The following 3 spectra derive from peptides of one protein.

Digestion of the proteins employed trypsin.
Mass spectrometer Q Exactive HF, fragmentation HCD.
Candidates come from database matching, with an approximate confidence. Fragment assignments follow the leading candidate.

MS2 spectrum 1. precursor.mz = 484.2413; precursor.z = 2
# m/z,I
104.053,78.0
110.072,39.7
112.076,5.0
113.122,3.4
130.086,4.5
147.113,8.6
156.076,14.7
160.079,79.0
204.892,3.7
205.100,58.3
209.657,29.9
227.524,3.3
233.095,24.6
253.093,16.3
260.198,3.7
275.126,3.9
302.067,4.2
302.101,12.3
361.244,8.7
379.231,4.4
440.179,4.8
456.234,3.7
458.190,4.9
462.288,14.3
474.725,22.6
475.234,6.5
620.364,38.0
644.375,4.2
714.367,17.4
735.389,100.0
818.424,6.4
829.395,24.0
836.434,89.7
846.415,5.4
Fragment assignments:
y1 +K: 147.113
y2 +L: 260.198
y3 +T: 361.244
y4 +T: 462.288
y6 +SA: 620.364
y7 +D: 735.389
y8 +T: 836.434
b2 +MT: 233.095
y1-NH3: 130.086
y8-H2O: 818.424
a2: 205.100
precursor-H2O^2: 475.234
imm M: 104.053
Candidate: MTDSATTLK 0.99

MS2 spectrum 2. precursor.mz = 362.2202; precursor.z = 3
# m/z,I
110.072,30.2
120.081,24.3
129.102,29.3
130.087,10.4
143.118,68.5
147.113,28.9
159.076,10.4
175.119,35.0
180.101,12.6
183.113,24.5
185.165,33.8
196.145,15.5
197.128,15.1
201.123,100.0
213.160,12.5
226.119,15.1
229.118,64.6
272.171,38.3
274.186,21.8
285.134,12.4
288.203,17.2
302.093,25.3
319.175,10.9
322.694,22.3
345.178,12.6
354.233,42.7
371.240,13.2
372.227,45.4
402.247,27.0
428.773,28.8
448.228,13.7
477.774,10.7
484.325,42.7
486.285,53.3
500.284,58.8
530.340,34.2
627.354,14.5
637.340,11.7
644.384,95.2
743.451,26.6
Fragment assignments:
y1 +R: 175.119
y2 +L: 288.203
y3 +N: 402.247
y4 +K: 530.340
y5 +N: 644.384
y5^2: 322.694
y6 +V: 743.451
y6^2: 372.227
y7^2 +L: 428.773
y8^2 +D: 486.285
b2 +LD: 229.118
y5-NH3: 627.354
y8-NH3^2: 477.774
a2: 201.123
int LV-CO: 185.165
int LV: 213.160
Candidate: LDLVNKNLR 0.99

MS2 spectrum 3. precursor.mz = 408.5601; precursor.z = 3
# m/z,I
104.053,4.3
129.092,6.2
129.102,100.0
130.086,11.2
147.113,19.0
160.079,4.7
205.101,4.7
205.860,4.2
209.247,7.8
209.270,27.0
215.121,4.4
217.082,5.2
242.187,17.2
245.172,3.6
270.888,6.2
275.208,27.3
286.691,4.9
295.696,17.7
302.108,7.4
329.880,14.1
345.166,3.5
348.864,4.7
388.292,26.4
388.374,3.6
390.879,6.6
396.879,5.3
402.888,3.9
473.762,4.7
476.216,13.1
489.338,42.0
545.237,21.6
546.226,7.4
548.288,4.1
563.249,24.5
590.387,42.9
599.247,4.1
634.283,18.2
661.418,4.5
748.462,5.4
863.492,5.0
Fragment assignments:
y1 +K: 147.113
y2 +K: 275.208
y3 +L: 388.292
y4 +T: 489.338
y4^2: 245.172
y5 +T: 590.387
y5^2: 295.696
y6 +A: 661.418
y7 +S: 748.462
y8 +D: 863.492
y10^2 +MT: 548.288
b4: 476.216
b5 +S: 563.249
b6 +A: 634.283
y1-H2O: 129.102
y1-NH3: 130.086
y5-H2O^2: 286.691
y9-H2O^2: 473.762
b5-H2O: 545.237
b5-NH3: 546.226
precursor-NH3^3: 402.888
int TD: 217.082
int LK: 242.187
imm M: 104.053
Candidate: KMTDSATTLKK 0.99

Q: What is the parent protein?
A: L-lactate dehydrogenase (ldh, A0A3Q8CCF5, Liquorilactobacillus hordei).

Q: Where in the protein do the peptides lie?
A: LDLVNKNLR (93-101), KMTDSATTLKK (299-309), MTDSATTLK (300-308).

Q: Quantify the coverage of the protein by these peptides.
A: Covered residues: 20/320 (6%).